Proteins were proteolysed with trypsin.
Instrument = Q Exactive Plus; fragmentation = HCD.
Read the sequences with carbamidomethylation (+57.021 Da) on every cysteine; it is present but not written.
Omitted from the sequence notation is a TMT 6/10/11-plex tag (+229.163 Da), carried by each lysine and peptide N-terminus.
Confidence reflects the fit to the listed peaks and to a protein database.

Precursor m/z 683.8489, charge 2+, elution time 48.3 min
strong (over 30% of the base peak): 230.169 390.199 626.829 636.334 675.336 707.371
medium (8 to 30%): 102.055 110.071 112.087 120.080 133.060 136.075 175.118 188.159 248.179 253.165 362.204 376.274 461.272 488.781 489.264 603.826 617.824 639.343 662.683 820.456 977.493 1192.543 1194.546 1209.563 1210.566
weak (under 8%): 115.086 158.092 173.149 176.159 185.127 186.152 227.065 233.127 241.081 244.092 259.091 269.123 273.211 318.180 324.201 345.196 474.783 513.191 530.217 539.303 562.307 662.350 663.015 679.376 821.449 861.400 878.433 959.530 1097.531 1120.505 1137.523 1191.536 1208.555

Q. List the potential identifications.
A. CVFALREEN - very strong, 99%

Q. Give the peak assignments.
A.
102.06  imm(E)
112.09  imm(R-NH3)
120.08  imm(F)
133.06  y1
185.13  int. AL
230.17  whole tag
241.08  int. EE-H2O
244.09  y2-H2O
259.09  int. EE
318.18  int. VFA
362.20  a1
390.20  b1
461.27  a2
488.78  b6++
489.26  b2
530.22  y4-NH3
617.82  b8++
636.33  b3
675.34  precursor-NH3++
679.38  a4
707.37  b4
820.46  b5
861.40  y7-NH3
878.43  y7
959.53  b6-NH3
977.49  y8

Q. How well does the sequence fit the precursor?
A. The error is -5.9 ppm, given a calculated m/z of 683.8530.